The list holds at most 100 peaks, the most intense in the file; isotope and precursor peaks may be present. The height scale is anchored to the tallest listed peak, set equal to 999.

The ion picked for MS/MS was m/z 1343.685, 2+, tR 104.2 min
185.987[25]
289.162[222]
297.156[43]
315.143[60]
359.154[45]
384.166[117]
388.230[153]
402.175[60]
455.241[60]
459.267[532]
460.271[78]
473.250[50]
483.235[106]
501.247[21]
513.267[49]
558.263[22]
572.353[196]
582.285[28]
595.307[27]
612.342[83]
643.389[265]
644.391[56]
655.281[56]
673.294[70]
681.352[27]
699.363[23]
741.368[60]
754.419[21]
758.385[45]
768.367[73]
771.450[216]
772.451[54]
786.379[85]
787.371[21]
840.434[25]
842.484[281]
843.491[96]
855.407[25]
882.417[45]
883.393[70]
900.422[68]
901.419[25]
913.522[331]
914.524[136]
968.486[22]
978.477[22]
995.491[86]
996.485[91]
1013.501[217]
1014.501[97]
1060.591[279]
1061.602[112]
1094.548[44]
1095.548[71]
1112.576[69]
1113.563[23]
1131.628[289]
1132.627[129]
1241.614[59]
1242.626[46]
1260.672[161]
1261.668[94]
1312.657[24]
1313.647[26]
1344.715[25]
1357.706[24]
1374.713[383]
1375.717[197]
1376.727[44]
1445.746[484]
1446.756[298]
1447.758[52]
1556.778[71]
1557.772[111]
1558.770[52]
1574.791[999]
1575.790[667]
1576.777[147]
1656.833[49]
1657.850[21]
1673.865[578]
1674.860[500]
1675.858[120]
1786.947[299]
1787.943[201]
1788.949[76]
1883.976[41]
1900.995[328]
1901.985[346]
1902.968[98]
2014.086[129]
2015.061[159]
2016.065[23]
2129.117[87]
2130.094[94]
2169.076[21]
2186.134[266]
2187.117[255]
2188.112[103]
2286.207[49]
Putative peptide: AGWSVGDLNLVEANEAFAAQAIAVNR (0.99)
Modified residues: none
Monoisotopic mass: 2685.3511 Da
Bond coverage: 22 of 25
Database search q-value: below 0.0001
Taxon: Paracoccus denitrificans
Observed mass: 2685.355 Da
Order not shown by the fragments: A1-W3, N25-R26
Labelled peaks: 289.162 (y2); 315.143 (b3); 359.154 (internal SVGD); 384.166 (b4-H2O); 388.230 (y3); 402.175 (b4); 459.267 (y4); 460.271 (y4 13C); 473.250 (a5); 483.235 (b5-H2O); 501.247 (b5); 558.263 (b6); 572.353 (y5); 643.389 (y6); 644.391 (y6 13C); 655.281 (b7-H2O); 673.294 (b7); 754.419 (y7-NH3); 758.385 (a8); 768.367 (b8-H2O); 771.450 (y7); 772.451 (y7 13C); 786.379 (b8); 842.484 (y8); 843.491 (y8 13C); 882.417 (b9-H2O); 883.393 (b9-NH3); 900.422 (b9); 901.419 (b9 13C); 913.522 (y9); 914.524 (y9 13C); 995.491 (b10-H2O); 996.485 (b10-NH3); 1013.501 (b10); 1014.501 (b10 13C); 1060.591 (y10); 1061.602 (y10 13C); 1095.548 (b11-NH3); 1112.576 (b11); 1131.628 (y11); 1132.627 (y11 13C); 1241.614 (b12); 1242.626 (b12 13C); 1260.672 (y12); 1261.668 (y12 13C); 1312.657 (b13); 1374.713 (y13); 1375.717 (y13 13C); 1376.727 (y13 13C2); 1445.746 (y14); 1446.756 (y14 13C); 1447.758 (y14 13C2); 1556.778 (y15-H2O); 1557.772 (y15-NH3); 1558.770 (y15-NH3 13C); 1574.791 (y15); 1575.790 (y15 13C); 1656.833 (y16-NH3); 1657.850 (y16-NH3 13C); 1673.865 (y16); 1674.860 (y16 13C); 1675.858 (y16 13C2); 1786.947 (y17); 1787.943 (y17 13C); 1788.949 (y17 13C2); 1883.976 (y18-NH3); 1900.995 (y18); 1901.985 (y18 13C); 2014.086 (y19); 2129.117 (y20); 2169.076 (y21-NH3); 2186.134 (y21)

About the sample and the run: The sample originates from Paracoccus denitrificans SD1. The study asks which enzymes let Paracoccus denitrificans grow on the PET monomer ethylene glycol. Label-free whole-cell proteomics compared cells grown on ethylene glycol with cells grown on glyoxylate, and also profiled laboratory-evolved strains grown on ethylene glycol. Sample details: material: cells. Proteins were cut into peptides with trypsin. The instrument in this experiment was Orbitrap Exploris 480; ions were fragmented by HCD.